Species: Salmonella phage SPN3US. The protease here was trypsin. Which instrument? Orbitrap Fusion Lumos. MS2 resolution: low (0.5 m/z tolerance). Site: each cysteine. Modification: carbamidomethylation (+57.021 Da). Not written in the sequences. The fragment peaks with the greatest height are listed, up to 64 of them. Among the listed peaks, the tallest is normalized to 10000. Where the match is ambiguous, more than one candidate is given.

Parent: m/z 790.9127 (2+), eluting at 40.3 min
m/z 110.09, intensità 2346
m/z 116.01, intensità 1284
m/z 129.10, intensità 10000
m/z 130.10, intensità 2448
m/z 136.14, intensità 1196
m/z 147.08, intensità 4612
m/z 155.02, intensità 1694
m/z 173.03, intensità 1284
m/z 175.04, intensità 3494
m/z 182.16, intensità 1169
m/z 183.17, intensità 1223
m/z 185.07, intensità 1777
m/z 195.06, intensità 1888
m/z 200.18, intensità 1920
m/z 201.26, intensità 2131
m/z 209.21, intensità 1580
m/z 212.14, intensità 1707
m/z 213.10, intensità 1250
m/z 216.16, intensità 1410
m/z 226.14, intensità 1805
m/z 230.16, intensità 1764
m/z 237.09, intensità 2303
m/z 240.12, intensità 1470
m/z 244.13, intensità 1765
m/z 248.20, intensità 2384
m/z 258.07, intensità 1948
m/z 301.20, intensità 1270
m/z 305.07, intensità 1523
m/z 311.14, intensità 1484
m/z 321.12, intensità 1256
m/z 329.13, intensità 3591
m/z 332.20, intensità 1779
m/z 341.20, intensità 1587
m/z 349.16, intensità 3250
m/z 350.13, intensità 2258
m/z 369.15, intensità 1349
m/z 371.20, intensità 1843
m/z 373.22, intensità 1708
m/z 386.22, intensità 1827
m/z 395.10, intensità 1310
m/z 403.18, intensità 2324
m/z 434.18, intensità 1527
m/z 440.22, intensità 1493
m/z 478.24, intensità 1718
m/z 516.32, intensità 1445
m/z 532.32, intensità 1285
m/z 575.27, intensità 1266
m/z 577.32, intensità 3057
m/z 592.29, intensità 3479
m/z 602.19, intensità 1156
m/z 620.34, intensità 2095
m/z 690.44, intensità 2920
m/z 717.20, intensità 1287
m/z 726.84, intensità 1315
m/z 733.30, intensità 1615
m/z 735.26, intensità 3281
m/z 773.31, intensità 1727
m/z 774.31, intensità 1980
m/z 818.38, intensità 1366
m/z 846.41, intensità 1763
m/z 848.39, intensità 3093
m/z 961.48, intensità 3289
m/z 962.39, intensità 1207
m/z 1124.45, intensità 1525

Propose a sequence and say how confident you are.
KAEQYLLE(me)NETTK (confidence 0.90)

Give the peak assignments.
{"y1-H2O": 129.10, "Y immonium": 136.14, "y1": 147.08, "b2-H2O": 182.16, "b2-NH3": 183.17, "b2": 200.18, "y2-H2O": 230.16, "y2": 248.20, "a3": 301.20, "b3-H2O": 311.14, "b3": 329.13, "y3": 349.16, "b4-NH3": 440.22, "y4": 478.24, "y5-NH3": 575.27, "y5": 592.29, "b5-H2O": 602.19, "b5": 620.34, "y12++": 726.84, "b6": 733.30, "y6": 735.26, "b7": 846.41, "y7": 848.39, "y8": 961.48, "y8 isotope": 962.39, "y9": 1124.45}

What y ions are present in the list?
y1, y2, y3, y4, y5, y6, y7, y8, y9 and y12.

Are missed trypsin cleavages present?
The chain stayed uncut after K1, which makes 1.

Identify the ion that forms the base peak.
The signal at m/z 129.10 corresponds to y1-H2O, namely the last residue (K), charge 1+ after loss of water.

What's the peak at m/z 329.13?
Peak m/z 329.13 -> b3: the first 3 residues (KAE), charge 1+.